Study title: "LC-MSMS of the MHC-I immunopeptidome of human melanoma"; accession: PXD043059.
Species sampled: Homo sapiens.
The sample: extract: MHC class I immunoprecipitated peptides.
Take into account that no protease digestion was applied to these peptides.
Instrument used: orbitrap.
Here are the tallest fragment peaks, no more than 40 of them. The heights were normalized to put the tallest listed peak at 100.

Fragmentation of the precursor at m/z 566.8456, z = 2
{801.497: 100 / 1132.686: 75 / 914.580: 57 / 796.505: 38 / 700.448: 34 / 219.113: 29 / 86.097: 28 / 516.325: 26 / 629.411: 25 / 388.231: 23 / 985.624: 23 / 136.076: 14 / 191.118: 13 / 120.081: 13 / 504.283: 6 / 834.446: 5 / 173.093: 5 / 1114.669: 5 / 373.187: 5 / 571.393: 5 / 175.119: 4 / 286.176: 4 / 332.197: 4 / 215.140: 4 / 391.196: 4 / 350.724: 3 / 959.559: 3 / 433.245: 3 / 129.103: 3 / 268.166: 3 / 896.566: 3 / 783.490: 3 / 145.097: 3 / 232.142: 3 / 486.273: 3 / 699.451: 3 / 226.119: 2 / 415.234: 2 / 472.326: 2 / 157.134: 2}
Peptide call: FAITAIKGVGR
Certainty: firm
Mods: none | Monoisotopic mass: 1131.6764 Da | Precursor error: +0.2 ppm | Share of listed intensity explained: 83% | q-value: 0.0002 | Species: Homo sapiens | Residues whose order the peaks leave open: G8-V9
Peak assignments: 86.10 [imm. L/I]; 120.08 [imm. F]; 175.12 [y1]; 191.12 [a2]; 215.14 [internal-IT]; 219.11 [b2]; 232.14 [y2]; 268.17 [internal-AIT-18]; 286.18 [internal-AIT]; 332.20 [b3]; 350.72 [y7^2+]; 388.23 [y4]; 415.23 [b4-18]; 433.25 [b4]; 486.27 [b5-18]; 504.28 [b5]; 516.33 [y5]; 629.41 [y6]; 700.45 [y7]; 783.49 [y8-18]; 801.50 [y8]; 896.57 [y9-18]; 914.58 [y9]; 985.62 [y10]; 1132.69 [prec]
Likely interfering peptide: TAYPQVVVVR, 2+, precursor 566.33. Ions: 173.09 [b2]; 472.33 [y4]; 571.39 [y5]; 699.45 [y6]; 796.51 [y7]